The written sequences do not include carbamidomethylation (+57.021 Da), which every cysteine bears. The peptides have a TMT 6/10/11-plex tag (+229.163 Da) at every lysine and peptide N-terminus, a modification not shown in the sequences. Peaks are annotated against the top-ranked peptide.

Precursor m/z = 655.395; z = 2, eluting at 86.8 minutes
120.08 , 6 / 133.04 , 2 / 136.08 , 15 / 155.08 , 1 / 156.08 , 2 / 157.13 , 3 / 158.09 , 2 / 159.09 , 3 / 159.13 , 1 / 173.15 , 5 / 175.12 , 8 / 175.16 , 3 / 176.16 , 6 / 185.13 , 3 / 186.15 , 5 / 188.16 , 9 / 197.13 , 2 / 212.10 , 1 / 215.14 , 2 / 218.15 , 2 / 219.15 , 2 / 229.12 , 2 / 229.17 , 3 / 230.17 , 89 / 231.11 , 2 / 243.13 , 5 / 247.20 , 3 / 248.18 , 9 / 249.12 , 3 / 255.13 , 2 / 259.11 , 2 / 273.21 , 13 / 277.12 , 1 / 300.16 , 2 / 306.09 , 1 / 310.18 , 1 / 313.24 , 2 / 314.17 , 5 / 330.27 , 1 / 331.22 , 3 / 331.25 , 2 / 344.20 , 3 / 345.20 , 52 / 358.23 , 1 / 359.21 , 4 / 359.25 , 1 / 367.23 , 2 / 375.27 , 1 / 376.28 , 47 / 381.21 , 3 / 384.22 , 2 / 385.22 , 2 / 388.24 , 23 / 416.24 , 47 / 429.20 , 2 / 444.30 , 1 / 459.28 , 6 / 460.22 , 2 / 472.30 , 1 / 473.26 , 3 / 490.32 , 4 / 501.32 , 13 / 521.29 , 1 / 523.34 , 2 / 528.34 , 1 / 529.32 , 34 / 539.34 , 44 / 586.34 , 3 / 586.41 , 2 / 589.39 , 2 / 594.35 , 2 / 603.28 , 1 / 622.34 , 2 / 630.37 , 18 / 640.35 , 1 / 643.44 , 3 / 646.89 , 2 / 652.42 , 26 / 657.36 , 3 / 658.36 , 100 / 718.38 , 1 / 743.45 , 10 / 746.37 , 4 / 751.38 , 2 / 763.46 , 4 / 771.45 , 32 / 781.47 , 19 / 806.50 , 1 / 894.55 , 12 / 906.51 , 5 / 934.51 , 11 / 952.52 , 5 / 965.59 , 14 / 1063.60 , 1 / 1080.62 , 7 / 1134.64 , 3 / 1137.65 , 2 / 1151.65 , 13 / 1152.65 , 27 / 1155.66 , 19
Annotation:
- 658.36: b4
- 230.17: tag ion
- 345.20: b1
- 376.28: y1
- 416.24: b2
- 539.34: y2
- 529.32: b3
- 771.45: b5
- 652.42: y3
- 388.24: a2
- 781.47: y4
- 630.37: a4
- 136.08: imm Y
- 965.59: y6
- 501.32: a3
- 894.55: y5
- 934.51: b6
- 743.45: a5
- 906.51: a6
- 314.17: ALE internal
- 243.13: LE internal
- 763.46: y4-H2O
- 185.13: AL internal
- 157.13: AL-CO internal
- 215.14: LE-CO internal
- 640.35: b4-H2O
- 359.25: y1-NH3
Best candidate: DALEIYK
Chance of being right: 99%
Elemental formula: C55[13C]8H102N10[15N]2O17 | Calculated mass: 1308.7695 Da | Share of listed intensity explained: 71% | Cleavages seen: 6 of 6 | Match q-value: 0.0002 | Source protein: Clathrin coat assembly protein AP180 (Snap91, Q61548) | Measured neutral mass: 1308.775 Da

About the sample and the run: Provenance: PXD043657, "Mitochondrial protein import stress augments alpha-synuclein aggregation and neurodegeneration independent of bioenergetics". The biological source of the sample is Mus musculus. Sample conditions: material: spinal cord, Triton X-100 insoluble fraction; extract: 0.5% Triton X-100 insoluble fraction. Protease for the digest: trypsin. Spectra were acquired on Orbitrap Fusion Lumos.